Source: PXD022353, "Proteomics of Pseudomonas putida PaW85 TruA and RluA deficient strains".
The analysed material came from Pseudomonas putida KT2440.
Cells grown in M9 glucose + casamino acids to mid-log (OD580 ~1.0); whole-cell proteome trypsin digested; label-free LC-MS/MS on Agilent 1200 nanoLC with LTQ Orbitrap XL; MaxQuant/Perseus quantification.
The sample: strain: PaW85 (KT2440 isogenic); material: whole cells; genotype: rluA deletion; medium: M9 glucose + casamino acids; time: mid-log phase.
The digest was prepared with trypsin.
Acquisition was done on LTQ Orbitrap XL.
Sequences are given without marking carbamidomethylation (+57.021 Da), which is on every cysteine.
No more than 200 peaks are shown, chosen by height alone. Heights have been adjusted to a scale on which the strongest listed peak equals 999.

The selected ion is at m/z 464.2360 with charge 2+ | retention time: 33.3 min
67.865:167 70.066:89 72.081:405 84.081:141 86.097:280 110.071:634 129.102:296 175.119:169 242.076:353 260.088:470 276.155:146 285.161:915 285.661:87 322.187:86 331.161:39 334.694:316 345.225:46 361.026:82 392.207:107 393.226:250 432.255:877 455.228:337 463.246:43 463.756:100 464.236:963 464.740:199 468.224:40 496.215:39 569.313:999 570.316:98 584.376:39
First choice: GSDVHSLGR
Confidence: confident, 99%
Also possible: n/a
Elemental formula: C37H62N14O14
Matched intensity: 84%
Cleavages seen: 6 of 8
Neutral mass: 926.457 Da
Residues whose order the peaks leave open: G1-S2, L7-G8
Marked peaks: 72.081 (imm. V), 86.097 (imm. L/I), 110.071 (imm. H), 175.119 (y1), 242.076 (b3-H2O), 260.088 (b3), 276.155 (y5-H2O 2+), 285.161 (y5 2+), 285.661 (y5 2+ iso1), 334.694 (y6 2+), 345.225 (y3), 392.207 (y7 2+), 432.255 (y4), 455.228 (prec-H2O 2+), 464.236 (prec 2+), 464.740 (prec 2+ iso1), 496.215 (b5), 569.313 (y5), 570.316 (y5 iso1)